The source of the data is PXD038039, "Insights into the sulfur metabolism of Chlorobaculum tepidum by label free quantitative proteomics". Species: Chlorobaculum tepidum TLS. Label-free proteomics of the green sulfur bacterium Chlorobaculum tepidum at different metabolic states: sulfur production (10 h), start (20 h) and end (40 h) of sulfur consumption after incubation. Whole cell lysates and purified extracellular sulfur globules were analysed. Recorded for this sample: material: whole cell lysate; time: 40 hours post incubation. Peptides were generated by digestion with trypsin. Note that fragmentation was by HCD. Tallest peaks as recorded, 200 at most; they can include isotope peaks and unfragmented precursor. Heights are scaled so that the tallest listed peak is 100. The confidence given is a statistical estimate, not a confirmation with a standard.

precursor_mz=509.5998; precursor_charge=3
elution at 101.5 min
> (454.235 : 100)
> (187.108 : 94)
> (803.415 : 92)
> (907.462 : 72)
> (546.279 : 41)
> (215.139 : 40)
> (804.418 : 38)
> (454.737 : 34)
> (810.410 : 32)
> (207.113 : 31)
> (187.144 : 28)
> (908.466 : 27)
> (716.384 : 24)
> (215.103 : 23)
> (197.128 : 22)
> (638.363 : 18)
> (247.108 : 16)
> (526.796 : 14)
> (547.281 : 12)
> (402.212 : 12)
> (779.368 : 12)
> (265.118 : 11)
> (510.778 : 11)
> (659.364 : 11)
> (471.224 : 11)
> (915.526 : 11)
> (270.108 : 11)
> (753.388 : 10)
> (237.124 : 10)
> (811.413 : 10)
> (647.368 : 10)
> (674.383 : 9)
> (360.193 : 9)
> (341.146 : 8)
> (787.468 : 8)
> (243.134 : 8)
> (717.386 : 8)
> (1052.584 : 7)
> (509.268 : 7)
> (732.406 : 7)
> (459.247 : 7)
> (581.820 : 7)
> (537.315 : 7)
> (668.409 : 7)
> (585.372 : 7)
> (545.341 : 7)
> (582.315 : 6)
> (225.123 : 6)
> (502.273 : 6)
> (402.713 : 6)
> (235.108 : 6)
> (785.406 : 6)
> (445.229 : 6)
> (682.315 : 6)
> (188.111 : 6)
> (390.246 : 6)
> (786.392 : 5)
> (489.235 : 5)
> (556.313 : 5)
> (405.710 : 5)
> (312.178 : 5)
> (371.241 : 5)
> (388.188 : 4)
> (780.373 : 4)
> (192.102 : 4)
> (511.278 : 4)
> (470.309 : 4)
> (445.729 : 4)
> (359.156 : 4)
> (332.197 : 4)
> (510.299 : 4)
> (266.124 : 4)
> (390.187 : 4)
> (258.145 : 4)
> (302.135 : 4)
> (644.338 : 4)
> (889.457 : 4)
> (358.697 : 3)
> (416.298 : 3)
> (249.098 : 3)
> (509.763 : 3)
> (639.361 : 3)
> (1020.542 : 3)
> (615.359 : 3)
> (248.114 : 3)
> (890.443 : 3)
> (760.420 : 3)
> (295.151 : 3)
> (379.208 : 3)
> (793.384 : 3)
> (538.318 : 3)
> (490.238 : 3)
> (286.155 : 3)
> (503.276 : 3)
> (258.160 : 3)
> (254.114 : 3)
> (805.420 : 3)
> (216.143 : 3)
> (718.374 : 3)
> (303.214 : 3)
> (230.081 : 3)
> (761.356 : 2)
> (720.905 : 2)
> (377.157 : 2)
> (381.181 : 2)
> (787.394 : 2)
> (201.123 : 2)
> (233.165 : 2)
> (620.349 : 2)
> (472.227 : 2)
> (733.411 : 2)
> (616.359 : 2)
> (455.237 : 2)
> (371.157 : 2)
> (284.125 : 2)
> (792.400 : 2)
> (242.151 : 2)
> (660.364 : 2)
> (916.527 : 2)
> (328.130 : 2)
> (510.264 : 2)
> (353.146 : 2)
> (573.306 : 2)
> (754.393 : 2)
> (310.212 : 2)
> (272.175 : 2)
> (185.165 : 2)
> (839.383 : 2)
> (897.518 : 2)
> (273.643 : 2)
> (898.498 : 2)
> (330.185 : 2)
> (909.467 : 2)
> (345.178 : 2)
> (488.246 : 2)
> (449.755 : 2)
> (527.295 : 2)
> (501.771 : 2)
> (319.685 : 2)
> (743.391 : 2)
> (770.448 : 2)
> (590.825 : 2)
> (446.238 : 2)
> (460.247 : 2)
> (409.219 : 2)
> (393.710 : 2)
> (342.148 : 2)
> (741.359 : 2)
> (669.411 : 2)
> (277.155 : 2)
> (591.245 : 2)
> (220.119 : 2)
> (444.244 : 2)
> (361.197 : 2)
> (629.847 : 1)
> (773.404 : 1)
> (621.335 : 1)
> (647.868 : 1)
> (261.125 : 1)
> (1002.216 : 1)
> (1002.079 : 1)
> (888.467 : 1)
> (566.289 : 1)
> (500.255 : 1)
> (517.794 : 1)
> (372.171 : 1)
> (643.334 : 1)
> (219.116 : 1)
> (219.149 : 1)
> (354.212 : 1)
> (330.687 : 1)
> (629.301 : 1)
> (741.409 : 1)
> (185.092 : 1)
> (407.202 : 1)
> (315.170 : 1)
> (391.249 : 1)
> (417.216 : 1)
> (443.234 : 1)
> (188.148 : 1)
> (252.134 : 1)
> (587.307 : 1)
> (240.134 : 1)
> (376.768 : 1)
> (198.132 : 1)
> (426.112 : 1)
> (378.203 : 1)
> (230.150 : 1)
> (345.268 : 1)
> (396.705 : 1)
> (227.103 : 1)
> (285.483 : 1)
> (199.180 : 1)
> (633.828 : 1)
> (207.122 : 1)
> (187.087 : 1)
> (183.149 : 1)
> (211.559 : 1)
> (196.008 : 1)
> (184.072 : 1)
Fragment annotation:
303.214 → y2 +RK
390.246 → y3 +S
537.315 → y4 +F
638.363 → y5 +T
319.685 → y5++
753.388 → y6 +D
810.410 → y7 +G
405.710 → y7++
907.462 → y8 +P
454.235 → y8++
1020.542 → y9 +I
243.134 → b2 +EL
620.349 → y5-H2O
621.335 → y5-NH3
792.400 → y7-H2O
793.384 → y7-NH3
396.705 → y7-H2O++
889.457 → y8-H2O
890.443 → y8-NH3
445.229 → y8-H2O++
501.771 → y9-H2O++
633.828 → y11-H2O++
225.123 → b2-H2O
388.188 → b3-H2O
489.235 → b4-H2O
215.139 → a2
378.203 → a3
270.108 → PGD internal
371.157 → PGDT internal
216.143 → a2 M+1
391.249 → y3 M+1
445.729 → y8-H2O++ M+1
454.737 → y8++ M+1
455.237 → y8++ M+2
490.238 → b4-H2O M+1
538.318 → y4 M+1
639.361 → y5 M+1
754.393 → y6 M+1
811.413 → y7 M+1
908.466 → y8 M+1
909.467 → y8 M+2
Best hit: ELYTIPGDTFSRK
Assignment confidence: secure, 99%
Molecular formula: C69H107N17O22 | Monoisotopic mass: 1525.7777 Da | Precursor mass error: -0.1 ppm | Cleavages seen: 9 of 12 | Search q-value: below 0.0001 | From protein: Outer membrane protein assembly factor BamA (CT0266, Q8KFQ6) | Species: Chlorobaculum tepidum | Neutral mass: 1525.778 Da | Residues whose order the peaks leave open: E1-L2, Y3-T4, R12-K13
Further peaks fit a co-eluting peptide: SFIQHQIEEIKR (3+, m/z 509.95): b2 235.108, y3 416.298, y4 545.341, y5 674.383, y6 787.468, y7 915.526, y8 1052.584